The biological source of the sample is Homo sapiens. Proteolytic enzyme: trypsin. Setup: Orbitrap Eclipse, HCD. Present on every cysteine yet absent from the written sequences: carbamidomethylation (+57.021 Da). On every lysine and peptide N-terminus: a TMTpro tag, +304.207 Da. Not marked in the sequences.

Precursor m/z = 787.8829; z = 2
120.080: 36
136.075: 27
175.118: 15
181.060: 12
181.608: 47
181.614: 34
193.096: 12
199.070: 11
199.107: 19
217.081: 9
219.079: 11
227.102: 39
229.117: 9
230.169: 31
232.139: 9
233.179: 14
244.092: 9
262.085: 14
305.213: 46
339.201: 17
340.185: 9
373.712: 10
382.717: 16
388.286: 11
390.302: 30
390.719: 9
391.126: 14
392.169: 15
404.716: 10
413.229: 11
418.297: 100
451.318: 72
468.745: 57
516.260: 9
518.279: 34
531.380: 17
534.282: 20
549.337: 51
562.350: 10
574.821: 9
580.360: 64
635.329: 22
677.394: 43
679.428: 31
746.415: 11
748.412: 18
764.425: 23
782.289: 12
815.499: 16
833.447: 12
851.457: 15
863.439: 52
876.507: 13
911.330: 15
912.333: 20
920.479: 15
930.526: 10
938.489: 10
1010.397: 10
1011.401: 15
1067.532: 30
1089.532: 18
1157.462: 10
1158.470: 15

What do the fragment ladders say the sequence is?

The 2+ precursor at m/z 787.8829 corresponds to a neutral mass of 1573.751 Da.

From a start of water plus a proton (19.018), the y ions read from the C-terminal end:
y1 175.118: +156.100 = R
y2 232.139: +57.021 = G
y3 392.169: +160.030 = C(+57.02)
y(n) 782.289: +390.120 = a gap of unknown composition
y(n) 911.330: +129.041 = E
y(n) 1010.397: +99.067 = V
y(n) 1157.462: +147.065 = F
Difference between MH+ and the last y ion: 417.30 = L/I with the terminal +304.21

These steps get as far as LFVE[390.120 Da]CGR, leaving the gaps open. L is written for L/I.

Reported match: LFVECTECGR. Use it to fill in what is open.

C(cam)TE weighs 390.121, for the gap of 390.120.
Total: 1573.755 Da calculated, 1573.751 Da from the precursor.

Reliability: secure, 99%
Peak assignments: 175.118 y1 | 232.139 y2 | 392.169 y3 | 782.289 y6 | 911.330 y7 | 1010.397 y8 | 1157.462 y9 | 418.297 b1 | 390.302 a1 | 120.080 imm(F) | 305.213 intact tag